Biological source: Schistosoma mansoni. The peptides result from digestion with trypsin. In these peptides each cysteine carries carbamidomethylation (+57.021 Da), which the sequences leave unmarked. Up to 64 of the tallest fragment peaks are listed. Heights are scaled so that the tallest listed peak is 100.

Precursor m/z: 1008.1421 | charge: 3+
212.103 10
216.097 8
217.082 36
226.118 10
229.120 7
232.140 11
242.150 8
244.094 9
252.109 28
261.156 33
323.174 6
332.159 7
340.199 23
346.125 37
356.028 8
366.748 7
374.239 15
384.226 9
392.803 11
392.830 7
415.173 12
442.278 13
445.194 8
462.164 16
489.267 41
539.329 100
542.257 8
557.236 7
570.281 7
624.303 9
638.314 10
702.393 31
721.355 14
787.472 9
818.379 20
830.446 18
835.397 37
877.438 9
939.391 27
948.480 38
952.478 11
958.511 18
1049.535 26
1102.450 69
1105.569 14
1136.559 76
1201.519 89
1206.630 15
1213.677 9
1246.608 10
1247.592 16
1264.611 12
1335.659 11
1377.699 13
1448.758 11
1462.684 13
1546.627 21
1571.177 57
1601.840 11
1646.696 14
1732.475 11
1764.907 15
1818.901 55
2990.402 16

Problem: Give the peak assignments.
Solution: 261.156: y2 +NK, 374.239: y3 +I, 489.267: y4 +D, 721.355: y6 +TM, 835.397: y7 +N, 948.480: y8 +L, 1049.535: y9 +T, 1136.559: y10 +S, 1264.611: y11 +Q, 1377.699: y12 +L, 939.391: b8, 1102.450: b9 +Y, 1201.519: b10 +V, 1546.627: b13 +SEE, 818.379: y7-NH3, 1246.608: y11-H2O, 1247.592: y11-NH3, 624.303: y11-NH3^2, 952.478: y17-NH3^2, 216.097: int QS, 217.082: int ES, 229.120: int EV, 242.150: int LQ, 346.125: int SEE, 445.194: int VSEE, 462.164: int NTMD

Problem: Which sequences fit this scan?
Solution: KFCTESGEYVSEEVLQSTLNTMDINK - confident, 99%